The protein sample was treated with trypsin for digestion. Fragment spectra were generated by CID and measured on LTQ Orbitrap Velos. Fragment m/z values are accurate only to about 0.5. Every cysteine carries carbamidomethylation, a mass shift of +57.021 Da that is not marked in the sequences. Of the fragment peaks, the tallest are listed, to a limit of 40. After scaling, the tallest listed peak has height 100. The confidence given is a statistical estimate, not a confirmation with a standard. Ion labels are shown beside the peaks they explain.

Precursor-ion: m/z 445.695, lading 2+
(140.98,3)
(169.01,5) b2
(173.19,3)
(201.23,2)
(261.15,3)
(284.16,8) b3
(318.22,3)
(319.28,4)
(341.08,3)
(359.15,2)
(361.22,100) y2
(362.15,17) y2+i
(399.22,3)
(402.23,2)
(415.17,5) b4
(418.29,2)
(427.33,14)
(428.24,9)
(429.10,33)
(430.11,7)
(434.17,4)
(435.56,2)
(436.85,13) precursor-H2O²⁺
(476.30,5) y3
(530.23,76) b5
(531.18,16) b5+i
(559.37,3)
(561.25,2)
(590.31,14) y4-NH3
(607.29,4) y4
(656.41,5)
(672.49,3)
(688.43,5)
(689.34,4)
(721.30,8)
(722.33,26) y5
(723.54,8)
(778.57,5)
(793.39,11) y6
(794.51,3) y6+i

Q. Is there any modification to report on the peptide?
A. No modification to report.

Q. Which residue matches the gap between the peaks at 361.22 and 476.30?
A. Between the peaks lies a gap of 115.08, matching aspartate (D), for which the residue mass is 115.03.

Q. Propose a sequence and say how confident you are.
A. PADMDWR
Assignment confidence: secure, 99%
Runners-up: nothing close

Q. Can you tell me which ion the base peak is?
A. m/z 361.22 = y2; the last 2 residues (WR), charge 1+.

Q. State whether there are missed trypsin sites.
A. Zero.

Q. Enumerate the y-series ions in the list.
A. y2, y3, y4, y5 and y6.

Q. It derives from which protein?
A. Lipoprotein (MXAN_6709, Q1CXP7), residues 151 to 157.